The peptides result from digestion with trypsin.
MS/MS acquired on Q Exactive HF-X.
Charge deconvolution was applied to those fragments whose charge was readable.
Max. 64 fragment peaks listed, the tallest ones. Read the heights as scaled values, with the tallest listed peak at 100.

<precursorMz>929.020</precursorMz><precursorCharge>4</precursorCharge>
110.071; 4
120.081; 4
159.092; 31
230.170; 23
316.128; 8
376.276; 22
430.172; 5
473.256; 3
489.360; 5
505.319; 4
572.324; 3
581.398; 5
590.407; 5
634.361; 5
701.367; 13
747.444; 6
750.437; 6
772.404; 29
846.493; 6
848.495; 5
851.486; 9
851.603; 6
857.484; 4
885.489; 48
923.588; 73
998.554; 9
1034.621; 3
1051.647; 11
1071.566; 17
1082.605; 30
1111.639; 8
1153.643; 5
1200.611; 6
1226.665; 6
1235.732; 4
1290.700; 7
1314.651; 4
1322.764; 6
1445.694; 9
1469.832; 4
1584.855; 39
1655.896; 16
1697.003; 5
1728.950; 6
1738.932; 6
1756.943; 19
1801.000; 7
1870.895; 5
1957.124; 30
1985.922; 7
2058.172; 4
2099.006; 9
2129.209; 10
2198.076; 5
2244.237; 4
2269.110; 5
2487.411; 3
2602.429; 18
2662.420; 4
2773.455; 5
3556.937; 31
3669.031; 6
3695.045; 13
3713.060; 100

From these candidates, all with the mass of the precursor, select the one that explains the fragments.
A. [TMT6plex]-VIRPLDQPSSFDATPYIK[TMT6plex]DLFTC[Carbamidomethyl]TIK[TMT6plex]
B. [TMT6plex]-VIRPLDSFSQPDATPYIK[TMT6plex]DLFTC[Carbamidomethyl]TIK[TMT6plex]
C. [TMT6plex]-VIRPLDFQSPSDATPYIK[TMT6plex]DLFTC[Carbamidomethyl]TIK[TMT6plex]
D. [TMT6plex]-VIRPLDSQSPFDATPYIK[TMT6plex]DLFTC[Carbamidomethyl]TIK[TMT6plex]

A, i.e. [TMT6plex]-VIRPLDQPSSFDATPYIK[TMT6plex]DLFTC[Carbamidomethyl]TIK[TMT6plex].

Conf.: confident
Peak assignments: Imm-F = 120.081; whole tag = 230.170; y1 = 376.276; y2 = 489.360; b3-NH3 = 581.398; y3 = 590.407; y4 = 750.437; internal PYIK[TMT6plex]D = 846.493; y5 = 851.486; b6 = 923.588; y6 = 998.554; b7-NH3 = 1034.621; b7 = 1051.647; y7 = 1111.639; y8 = 1226.665; b9 = 1235.732; b10 = 1322.764; b11 = 1469.832; b12 = 1584.855; b13 = 1655.896; y10 = 1697.003; a14 = 1728.950; b14-H2O = 1738.932; b14 = 1756.943; y12 = 1957.124; y13 = 2058.172; y14 = 2129.209; y15 = 2244.237; b18 = 2487.411; b19 = 2602.429; y19 = 2662.420; y20-NH3 = 2773.455; precursor = 3713.060